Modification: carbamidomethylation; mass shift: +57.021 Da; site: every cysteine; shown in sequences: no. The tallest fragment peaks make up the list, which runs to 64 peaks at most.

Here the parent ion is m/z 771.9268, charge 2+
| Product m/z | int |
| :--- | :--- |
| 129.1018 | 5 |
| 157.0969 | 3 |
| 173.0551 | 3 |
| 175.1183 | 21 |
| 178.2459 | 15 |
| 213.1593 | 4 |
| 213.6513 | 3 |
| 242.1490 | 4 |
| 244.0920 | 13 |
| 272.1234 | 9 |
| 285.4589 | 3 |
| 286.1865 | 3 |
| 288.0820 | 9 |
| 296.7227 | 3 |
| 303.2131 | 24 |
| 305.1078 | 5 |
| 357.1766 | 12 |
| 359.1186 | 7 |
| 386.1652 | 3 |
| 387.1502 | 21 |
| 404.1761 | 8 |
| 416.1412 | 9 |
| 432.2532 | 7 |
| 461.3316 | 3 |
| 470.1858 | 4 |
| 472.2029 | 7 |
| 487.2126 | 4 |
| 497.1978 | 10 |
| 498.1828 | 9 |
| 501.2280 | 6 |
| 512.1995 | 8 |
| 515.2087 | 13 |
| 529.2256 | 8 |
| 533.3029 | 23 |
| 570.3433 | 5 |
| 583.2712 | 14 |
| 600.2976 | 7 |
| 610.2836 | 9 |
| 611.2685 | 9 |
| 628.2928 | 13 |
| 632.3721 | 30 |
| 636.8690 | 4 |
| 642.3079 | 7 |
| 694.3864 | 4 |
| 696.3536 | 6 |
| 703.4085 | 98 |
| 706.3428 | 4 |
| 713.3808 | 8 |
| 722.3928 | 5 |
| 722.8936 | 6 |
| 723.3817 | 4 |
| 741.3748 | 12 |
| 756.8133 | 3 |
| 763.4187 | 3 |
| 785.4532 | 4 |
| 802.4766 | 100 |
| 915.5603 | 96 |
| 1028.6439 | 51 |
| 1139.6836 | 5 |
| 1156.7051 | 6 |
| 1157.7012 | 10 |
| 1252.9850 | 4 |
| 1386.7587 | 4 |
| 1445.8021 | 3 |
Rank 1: VGDDQLLVAVTEKR, secure, 99%
Mods: none; Intensity explained: 84%
Assignments: a2 = 129.1018, b2 = 157.0969, internal GD = 173.0551, y1 = 175.1183, internal LV = 213.1593, internal QL = 242.1490, internal DQ = 244.0920, b3 = 272.1234, y2-NH3 = 286.1865, internal GDD = 288.0820, y2 = 303.2131, internal DQL = 357.1766, internal DDQ = 359.1186, b4 = 387.1502, internal GDDQ = 416.1412, y3 = 432.2532, internal DDQL = 472.2029, a5 = 487.2126, b5-H2O = 497.1978, b5-NH3 = 498.1828, b5 = 515.2087, y4 = 533.3029, y10-NH3++ = 570.3433, a6 = 600.2976, b6-H2O = 610.2836, b6-NH3 = 611.2685, b6 = 628.2928, y5 = 632.3721, y6 = 703.4085, y13-H2O++ = 713.3808, y13++ = 722.3928, y13++ isotope = 722.8936, b7 = 741.3748, precursor-NH3++ = 763.4187, y7-NH3 = 785.4532, y7 = 802.4766, y8 = 915.5603, y9 = 1028.6439, y10-NH3 = 1139.6836, y10 = 1156.7051, y12 = 1386.7587

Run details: The origin of the sample is Prevotella intermedia ATCC 25611 = DSM 20706. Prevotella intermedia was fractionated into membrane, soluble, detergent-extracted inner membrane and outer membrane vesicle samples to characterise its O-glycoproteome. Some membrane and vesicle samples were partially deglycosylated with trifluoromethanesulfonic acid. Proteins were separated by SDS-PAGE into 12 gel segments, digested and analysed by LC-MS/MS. Recorded for this sample: strain: ATCC 25611. Digestion was done with trypsin. Measurements were performed with Orbitrap Fusion Lumos as the instrument.